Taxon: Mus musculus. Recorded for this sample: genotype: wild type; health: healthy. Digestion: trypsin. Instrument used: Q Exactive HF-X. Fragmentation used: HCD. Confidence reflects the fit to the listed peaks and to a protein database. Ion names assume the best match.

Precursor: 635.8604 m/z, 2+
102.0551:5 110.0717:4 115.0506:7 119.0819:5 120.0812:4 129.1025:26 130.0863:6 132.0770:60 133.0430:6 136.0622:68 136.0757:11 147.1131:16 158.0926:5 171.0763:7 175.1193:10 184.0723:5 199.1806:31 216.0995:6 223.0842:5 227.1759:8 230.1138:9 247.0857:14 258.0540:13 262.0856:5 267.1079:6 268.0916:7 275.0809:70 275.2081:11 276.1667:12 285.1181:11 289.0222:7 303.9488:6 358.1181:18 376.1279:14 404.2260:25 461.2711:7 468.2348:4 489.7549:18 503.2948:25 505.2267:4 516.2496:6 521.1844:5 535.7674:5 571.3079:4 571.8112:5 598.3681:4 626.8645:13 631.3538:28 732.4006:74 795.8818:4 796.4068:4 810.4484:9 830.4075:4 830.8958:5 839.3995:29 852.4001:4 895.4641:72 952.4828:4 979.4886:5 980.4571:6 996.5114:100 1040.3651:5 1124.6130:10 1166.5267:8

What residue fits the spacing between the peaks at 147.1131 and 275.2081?
The gap comes to 128.0950. The residue that fits is lysine (K), residue mass 128.0950.

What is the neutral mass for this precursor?
The neutral mass is 1269.706 Da, from (m/z − 1.00728) × 2.

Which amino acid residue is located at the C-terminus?
Lysine, symbol K.

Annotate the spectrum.
| m/z | ion |
|---|---|
| 147.1131 | y1 |
| 275.2081 | y2 |
| 461.2711 | y4 |
| 216.0995 | b2 |
| 598.3681 | b5 |
| 810.4484 | b7 |
| 996.5114 | b9 |
| 1124.6130 | b10 |
| 129.1025 | y1-H2O |
| 130.0863 | y1-NH3 |
| 979.4886 | b9-NH3 |
| 489.7549 | b9-H2O^2 |
| 102.0551 | immonium E |

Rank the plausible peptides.
NTLIRPDGEKK
Confidence: 0.95